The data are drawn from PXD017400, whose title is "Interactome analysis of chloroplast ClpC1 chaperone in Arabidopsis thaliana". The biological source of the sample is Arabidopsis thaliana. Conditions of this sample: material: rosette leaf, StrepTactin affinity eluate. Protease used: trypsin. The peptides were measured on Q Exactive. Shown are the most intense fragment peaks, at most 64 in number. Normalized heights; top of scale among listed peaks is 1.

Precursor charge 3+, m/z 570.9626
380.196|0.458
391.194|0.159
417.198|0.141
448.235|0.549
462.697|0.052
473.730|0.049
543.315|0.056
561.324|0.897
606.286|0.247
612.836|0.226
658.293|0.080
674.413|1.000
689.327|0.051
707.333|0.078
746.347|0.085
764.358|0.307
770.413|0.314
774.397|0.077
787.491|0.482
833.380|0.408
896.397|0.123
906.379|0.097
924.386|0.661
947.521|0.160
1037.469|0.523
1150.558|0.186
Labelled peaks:
  448.235 y4
  561.324 y5 +I
  674.413 y6 +L
  787.491 y7 +L
  947.521 y8 +C[Carbamidomethyl]
  380.196 b3 +IHE
  606.286 b5 +PE
  707.333 b6 +T
  764.358 b7 +G
  924.386 b8 +C[Carbamidomethyl]
  462.697 b8^2
  1037.469 b9 +L
  1150.558 b10 +L
  543.315 y5-18
  689.327 b6-18
  746.347 b7-18
  906.379 b8-18
  896.397 a8
Shortlist:
  IHEPETGC[Carbamidomethyl]LLIATEK (prob. 0.98)
Modified residues: carbamidomethylation on C8 | Chemical formula: C74H123N19O25S | Theoretical neutral mass: 1709.8658 Da | Error: +0.1 ppm | Cleavages seen: 8 of 14 | Taxon: Arabidopsis thaliana